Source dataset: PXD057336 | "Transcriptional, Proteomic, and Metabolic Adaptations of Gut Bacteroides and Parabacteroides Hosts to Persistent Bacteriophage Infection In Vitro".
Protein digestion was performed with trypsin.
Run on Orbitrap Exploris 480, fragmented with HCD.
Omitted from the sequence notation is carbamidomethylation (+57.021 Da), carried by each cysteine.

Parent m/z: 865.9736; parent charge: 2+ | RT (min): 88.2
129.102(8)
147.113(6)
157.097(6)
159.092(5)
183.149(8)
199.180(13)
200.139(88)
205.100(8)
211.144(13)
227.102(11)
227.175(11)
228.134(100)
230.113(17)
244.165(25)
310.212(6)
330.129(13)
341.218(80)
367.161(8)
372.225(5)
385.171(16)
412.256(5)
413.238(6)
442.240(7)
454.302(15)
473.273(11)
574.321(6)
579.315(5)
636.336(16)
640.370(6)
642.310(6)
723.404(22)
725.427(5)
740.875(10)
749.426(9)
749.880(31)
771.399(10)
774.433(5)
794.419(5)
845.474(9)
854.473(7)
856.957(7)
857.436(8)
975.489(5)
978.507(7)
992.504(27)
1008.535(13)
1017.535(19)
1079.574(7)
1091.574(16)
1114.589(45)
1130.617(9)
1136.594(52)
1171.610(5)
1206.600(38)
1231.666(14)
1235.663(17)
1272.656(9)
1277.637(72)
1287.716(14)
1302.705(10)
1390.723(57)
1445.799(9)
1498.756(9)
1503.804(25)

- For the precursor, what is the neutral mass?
  The m/z less the proton mass (1.00728), all multiplied by 2, is 1729.933 Da.

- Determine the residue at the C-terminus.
  K, lysine.

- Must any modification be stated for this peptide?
  No.

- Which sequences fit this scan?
  NIIIADVQDIYTQPK
P(correct): 99%

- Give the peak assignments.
  129.102 -> y1-H2O | 147.113 -> y1 | 199.180 -> internal II-CO | 200.139 -> a2 | 227.175 -> internal II | 228.134 -> b2 | 230.113 -> internal TQ | 244.165 -> y2 | 341.218 -> b3 | 372.225 -> y3 | 413.238 -> internal IIAD | 454.302 -> b4 | 473.273 -> y4 | 636.336 -> y5 | 640.370 -> b6 | 749.426 -> y6 | 856.957 -> parent-H2O^2+ | 992.504 -> y8 | 1091.574 -> y9 | 1206.600 -> y10 | 1277.637 -> y11 | 1390.723 -> y12 | 1503.804 -> y13

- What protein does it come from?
  DUF4837 family protein (BILFYP9_04503, A0A6N2XDY2, Bacteroides intestinalis), residues 93 to 107; number of other genes with the same peptide: 5.

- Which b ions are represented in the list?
  b2, b3, b4 and b6.

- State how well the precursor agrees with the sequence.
  Referenced to the computed m/z of 865.9698, the error is +4.4 ppm.

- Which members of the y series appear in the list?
  y1, y2, y3, y4, y5, y6, y8, y9, y10, y11, y12 and y13.